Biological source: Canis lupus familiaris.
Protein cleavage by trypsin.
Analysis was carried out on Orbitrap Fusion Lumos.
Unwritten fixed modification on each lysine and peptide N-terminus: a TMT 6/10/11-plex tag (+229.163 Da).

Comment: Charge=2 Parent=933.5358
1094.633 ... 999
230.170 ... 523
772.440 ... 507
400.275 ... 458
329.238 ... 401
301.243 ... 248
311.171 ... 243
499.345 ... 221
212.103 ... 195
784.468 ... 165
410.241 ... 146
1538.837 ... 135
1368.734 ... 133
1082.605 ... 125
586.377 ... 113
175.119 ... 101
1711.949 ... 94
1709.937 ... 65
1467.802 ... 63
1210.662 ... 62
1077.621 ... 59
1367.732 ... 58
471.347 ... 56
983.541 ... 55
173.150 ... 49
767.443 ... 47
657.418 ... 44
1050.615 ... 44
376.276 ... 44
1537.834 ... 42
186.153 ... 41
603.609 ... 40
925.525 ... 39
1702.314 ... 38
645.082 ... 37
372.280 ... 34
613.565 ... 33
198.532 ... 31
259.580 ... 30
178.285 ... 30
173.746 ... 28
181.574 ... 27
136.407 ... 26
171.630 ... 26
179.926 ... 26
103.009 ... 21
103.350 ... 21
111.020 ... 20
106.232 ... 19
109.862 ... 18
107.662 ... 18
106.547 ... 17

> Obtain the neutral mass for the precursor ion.
Take the m/z, subtract 1.00728, multiply what remains by 2, and you get 1865.057 Da.

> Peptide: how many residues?
16 amino acid residues.

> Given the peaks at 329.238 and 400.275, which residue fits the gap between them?
Observed 71.037, residue mass 71.037, matched to alanine (A).

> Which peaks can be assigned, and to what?
175.119 (y1), 784.468 (y7), 1094.633 (y10), 1367.732 (y13), 1537.834 (y15), 329.238 (b1), 400.275 (b2), 499.345 (b3), 586.377 (b4), 657.418 (b5), 772.440 (b6), 983.541 (b8), 1082.605 (b9), 767.443 (y7-NH3), 301.243 (a1), 372.280 (a2), 471.347 (a3), 212.103 (internal-PN), 311.171 (internal-PNV), 410.241 (internal-VPNV), 230.170 (intact tag)

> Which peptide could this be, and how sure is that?
#1 VAVSADPNVPNVVVTR (prob. 99%)

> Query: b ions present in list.
b1, b2, b3, b4, b5, b6, b8 and b9.

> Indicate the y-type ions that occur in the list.
y1, y7, y10, y13 and y15.